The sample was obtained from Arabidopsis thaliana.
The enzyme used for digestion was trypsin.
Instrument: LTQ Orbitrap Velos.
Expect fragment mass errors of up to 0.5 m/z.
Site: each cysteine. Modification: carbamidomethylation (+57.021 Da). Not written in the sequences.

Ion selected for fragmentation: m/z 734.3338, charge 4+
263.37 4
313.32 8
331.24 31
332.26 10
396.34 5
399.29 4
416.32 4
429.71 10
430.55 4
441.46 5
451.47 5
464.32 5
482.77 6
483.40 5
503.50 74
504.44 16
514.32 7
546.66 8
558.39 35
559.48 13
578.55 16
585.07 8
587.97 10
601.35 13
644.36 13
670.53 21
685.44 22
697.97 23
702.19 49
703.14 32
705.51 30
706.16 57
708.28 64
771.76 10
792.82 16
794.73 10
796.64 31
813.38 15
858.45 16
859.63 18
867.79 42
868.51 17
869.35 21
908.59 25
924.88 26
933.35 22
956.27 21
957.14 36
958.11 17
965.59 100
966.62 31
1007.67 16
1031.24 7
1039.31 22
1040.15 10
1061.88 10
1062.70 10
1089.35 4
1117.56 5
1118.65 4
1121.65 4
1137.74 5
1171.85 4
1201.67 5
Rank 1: N[Deamidated]GNM[Oxidation]NHKPQYPHSYEDFKGDVQPSK [leaning] or NGNM[Oxidation]N[Deamidated]HKPQYPHSYEDFKGDVQPSK [doubtful] or NGN[Deamidated]M[Oxidation]NHKPQYPHSYEDFKGDVQPSK [doubtful]
Matched peaks for the first candidate:
313.32 y3-H2O
331.24 y3
416.32 b4-H2O
429.71 y8^2
503.50 y9^2
546.66 y14^3
558.39 y5
559.48 y5 iso1
601.35 b10^2
644.36 b16^3
685.44 b6
697.97 y12-H2O^2
708.28 y18^3
796.64 y20^3
813.38 b7
858.45 y8
867.79 y15^2
965.59 b16^2
1039.31 b17^2
1061.88 y18^2
1201.67 b10